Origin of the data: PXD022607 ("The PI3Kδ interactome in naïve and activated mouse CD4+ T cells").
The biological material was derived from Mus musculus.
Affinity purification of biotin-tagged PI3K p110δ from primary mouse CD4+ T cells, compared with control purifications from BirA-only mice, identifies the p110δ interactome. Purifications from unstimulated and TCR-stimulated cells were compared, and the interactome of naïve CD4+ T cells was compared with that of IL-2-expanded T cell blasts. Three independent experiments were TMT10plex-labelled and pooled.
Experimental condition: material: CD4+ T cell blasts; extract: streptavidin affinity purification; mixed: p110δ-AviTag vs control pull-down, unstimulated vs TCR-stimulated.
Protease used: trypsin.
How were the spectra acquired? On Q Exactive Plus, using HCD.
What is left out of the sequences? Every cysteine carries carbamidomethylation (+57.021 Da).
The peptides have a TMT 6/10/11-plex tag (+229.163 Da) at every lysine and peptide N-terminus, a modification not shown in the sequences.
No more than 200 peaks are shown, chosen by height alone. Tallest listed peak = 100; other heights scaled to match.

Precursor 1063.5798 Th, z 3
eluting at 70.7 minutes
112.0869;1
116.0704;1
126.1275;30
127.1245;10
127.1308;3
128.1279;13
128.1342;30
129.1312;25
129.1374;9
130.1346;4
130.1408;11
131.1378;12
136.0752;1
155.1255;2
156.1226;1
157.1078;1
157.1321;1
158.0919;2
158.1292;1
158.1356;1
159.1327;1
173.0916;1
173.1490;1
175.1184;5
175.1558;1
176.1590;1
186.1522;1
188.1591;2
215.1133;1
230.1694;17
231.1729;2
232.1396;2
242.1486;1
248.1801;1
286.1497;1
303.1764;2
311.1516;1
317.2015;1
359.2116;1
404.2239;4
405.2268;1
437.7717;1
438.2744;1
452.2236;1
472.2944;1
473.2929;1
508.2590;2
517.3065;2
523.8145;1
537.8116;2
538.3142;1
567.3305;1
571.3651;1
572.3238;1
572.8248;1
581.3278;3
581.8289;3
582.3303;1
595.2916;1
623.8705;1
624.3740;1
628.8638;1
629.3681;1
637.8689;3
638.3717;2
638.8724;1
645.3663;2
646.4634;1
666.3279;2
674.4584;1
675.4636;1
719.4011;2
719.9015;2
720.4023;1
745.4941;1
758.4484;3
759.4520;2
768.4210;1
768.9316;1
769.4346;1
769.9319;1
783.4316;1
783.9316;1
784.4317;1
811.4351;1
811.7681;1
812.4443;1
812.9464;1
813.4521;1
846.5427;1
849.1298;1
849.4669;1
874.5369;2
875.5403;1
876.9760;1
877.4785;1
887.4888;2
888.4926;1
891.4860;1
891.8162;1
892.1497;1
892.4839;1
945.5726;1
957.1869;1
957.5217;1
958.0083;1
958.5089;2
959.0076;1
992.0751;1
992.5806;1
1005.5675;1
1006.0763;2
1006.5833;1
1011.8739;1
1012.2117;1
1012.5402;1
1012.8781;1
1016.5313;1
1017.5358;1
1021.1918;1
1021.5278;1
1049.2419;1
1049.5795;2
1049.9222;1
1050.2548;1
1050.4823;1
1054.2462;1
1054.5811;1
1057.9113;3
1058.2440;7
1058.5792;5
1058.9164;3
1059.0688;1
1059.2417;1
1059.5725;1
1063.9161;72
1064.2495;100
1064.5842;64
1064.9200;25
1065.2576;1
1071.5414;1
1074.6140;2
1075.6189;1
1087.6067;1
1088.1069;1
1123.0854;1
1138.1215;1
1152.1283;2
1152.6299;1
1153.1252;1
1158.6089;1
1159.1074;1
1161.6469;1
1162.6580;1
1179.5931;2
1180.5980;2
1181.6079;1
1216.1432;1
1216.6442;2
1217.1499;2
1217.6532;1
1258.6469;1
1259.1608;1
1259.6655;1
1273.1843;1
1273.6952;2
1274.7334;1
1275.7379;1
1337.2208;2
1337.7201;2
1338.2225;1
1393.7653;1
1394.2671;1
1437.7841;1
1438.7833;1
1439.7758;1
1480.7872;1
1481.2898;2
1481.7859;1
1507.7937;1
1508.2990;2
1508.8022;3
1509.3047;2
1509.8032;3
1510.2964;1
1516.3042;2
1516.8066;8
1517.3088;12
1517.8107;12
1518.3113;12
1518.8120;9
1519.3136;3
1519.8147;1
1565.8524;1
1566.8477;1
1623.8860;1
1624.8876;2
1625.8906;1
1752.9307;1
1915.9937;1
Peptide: SKAEAESLYQSKYEELQITAGR
Chance of being right: 0.99
Modifications: only the fixed ones
Monoisotopic mass: 3187.7333 Da
Matched intensity: 39%
Neutral mass: 3187.718 Da
Stretches of unproven order: S11-K12
Annotation:
mz,ion
112.0869,Imm-R-NH3
126.1275,reporter ion
127.1245,reporter ion
127.1308,reporter ion
128.1279,reporter ion
128.1342,reporter ion
129.1312,reporter ion
129.1374,reporter ion
130.1346,reporter ion
130.1408,reporter ion
131.1378,reporter ion
136.0752,Imm-Y
157.1078,y1-H2O
158.0919,y1-NH3
175.1184,y1
215.1133,y2-NH3
230.1694,cleaved tag
231.1729,cleaved tag iso1
232.1396,y2
286.1497,y3-NH3
303.1764,y3
317.2015,b1
404.2239,y4
405.2268,y4 iso1
437.7717,b4++
517.3065,y5
537.8116,b6++
538.3142,b6++ iso1
572.3238,b7-H2O++
572.8248,b7-H2O++ iso1
581.3278,b7++
581.8289,b7++ iso1
582.3303,b7++ iso2
628.8638,b8-H2O++
629.3681,b8-H2O++ iso1
637.8689,b8++
638.3717,b8++ iso1
638.8724,b8++ iso2
645.3663,y6
646.4634,a2
674.4584,b2
675.4636,b2 iso1
719.4011,b9++
719.9015,b9++ iso1
720.4023,b9++ iso2
745.4941,b3
758.4484,y7
759.4520,y7 iso1
783.4316,b10++
783.9316,b10++ iso1
784.4317,b10++ iso2
846.5427,a4
874.5369,b4
875.5403,b4 iso1
887.4888,y8
888.4926,y8 iso1
945.5726,b5
958.0083,y14++
1005.5675,b12++
1016.5313,y9
1017.5358,y9 iso1
1057.9113,prec-NH3+++
1058.2440,prec-NH3+++ iso1
1058.5792,prec-NH3+++ iso2
1058.9164,prec-NH3+++ iso3
1074.6140,b6
1075.6189,b6 iso1
1161.6469,b7
1162.6580,b7 iso1
1179.5931,y10
1180.5980,y10 iso1
1181.6079,y10 iso2
1216.1432,b15++
1216.6442,b15++ iso1
1217.1499,b15++ iso2
1217.6532,b15++ iso3
1274.7334,b8
1275.7379,b8 iso1
1437.7841,b9
1438.7833,b9 iso1
1439.7758,b9 iso2
1565.8524,b10
1566.8477,b10 iso1
1623.8860,y12